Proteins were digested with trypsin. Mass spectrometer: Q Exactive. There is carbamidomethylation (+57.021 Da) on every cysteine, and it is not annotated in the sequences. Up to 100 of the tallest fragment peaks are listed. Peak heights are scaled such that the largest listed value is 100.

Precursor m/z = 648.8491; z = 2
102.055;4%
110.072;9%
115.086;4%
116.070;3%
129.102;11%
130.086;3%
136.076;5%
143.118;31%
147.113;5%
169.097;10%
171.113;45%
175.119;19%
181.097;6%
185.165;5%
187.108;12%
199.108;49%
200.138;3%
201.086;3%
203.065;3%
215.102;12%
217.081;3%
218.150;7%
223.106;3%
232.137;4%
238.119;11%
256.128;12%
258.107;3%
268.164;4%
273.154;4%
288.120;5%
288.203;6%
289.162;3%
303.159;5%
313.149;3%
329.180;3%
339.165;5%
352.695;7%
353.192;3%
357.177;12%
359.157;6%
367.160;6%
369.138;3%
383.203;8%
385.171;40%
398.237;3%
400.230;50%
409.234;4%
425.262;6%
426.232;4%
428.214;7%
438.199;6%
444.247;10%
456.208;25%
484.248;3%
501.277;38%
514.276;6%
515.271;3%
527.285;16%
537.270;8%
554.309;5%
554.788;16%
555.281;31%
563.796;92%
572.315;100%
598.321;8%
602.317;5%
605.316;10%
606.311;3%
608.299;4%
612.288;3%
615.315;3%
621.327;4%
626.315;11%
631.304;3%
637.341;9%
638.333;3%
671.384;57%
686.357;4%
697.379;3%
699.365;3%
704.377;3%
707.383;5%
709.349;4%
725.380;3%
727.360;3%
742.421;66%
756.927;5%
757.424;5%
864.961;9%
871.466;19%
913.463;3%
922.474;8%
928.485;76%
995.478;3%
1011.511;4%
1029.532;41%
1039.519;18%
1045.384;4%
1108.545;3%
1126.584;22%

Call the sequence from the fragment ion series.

The precursor, m/z 648.8491 with charge state 2+, has neutral mass 1295.684 Da.

The y ions, taken from the C-terminus, build up from water plus a proton (19.018):
y1 175.119: +156.101 = R
y 400.230: +225.111 = possibly P + Q (order not shown)
y 501.277: +101.047 = T
y 572.315: +71.038 = A
y 671.384: +99.069 = V
y 742.421: +71.037 = A
y 871.466: +129.045 = E
y 928.485: +57.019 = G
y 1029.532: +101.047 = T
y 1126.584: +97.052 = P
Gap from the last y ion to MH+: 170.11 = possibly A + V, or G + L/I (order not shown)

b series | from N-terminus | start H+ (1.007):
b2 171.113: +170.106 = possibly A + V, or G + L/I (order not shown)
b3 268.164: +97.051 = P
b5 426.232: +158.068 = possibly A + S, or G + T (order not shown)
b6 555.281: +129.049 = E
b7 626.315: +71.034 = A
b8 725.380: +99.065 = V

Result: {170.106}PTGEAVAT{225.111}R, incomplete where a mass is shown.

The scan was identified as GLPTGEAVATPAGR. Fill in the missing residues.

170.106: GL, 170.106 by calculation
225.111: PAG, 225.111 by calculation
The whole peptide comes to 1295.683 Da, against 1295.684 measured.

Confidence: 99%
Annotation:
immonium E: 102.06
a2+: 143.12
int PA: 169.10
b2+: 171.11
y1+: 175.12
int PT-H2O: 181.10
int PT: 199.11
int EA: 201.09
int PTG-H2O: 238.12
int PTG: 256.13
int GEA: 258.11
b3+: 268.16
int TGE: 288.12
int GEAV: 357.18
int TGEA: 359.16
y4-NH3+: 383.20
int PTGE: 385.17
a5+: 398.24
y4+: 400.23
b5+: 426.23
int PTGEA: 456.21
y5-NH3+: 484.25
y5+: 501.28
y11++: 515.27
a6+: 527.29
b6-H2O+: 537.27
y6-H2O+: 554.31
y12-H2O++: 554.79
b6+: 555.28
y12++: 563.80
y6+: 572.32
a7+: 598.32
b7-H2O+: 608.30
b7+: 626.32
y7+: 671.38
b8+: 725.38
y8+: 742.42
y9+: 871.47
y10+: 928.49
y11+: 1029.53
y12+: 1126.58